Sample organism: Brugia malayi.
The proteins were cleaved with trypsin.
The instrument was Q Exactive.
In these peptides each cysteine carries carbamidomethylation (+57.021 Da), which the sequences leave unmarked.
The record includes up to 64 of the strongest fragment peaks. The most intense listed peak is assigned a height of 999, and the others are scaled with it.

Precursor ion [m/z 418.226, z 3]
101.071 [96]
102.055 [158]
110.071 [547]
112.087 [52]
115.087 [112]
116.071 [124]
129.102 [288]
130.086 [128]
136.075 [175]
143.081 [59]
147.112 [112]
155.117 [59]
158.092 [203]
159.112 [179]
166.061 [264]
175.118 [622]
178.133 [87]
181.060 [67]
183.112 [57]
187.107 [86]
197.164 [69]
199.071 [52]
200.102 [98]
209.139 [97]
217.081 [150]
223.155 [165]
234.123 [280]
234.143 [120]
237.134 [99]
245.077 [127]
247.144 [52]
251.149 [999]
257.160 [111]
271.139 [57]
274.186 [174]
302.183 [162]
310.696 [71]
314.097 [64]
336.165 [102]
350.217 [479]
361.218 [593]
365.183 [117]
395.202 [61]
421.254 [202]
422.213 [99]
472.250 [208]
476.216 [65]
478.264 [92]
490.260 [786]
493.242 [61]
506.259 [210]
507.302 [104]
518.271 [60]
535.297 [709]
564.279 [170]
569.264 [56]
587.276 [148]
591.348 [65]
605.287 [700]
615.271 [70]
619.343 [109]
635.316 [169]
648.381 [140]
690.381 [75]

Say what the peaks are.
- 102.055: imm(E)
- 110.071: imm(H)
- 112.087: imm(R-NH3)
- 158.092: y1-NH3
- 159.112: internal SV-CO
- 175.118: y1
- 187.107: internal SV
- 199.071: internal ES-H2O
- 209.139: internal HV-CO
- 217.081: internal ES
- 223.155: a2
- 237.134: internal HV
- 245.077: internal DE
- 251.149: b2
- 257.160: y2-NH3
- 274.186: y2
- 350.217: b3
- 361.218: y3
- 421.254: b4
- 422.213: internal HVAN
- 472.250: y4-H2O
- 490.260: y4
- 507.302: a5
- 518.271: b5-NH3
- 535.297: b5
- 587.276: y5-H2O
- 605.287: y5
- 648.381: b6

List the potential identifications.
LHVANIDESVR
Conf.: 0.99
Likely interfering peptide: KVDYLAAQMSK (3+, m/z 418.56): y1 147.112, y2 234.143, y3 365.183, y4 493.242, b4 506.259, y5 564.279, b5 619.343, y6 635.316, b6 690.381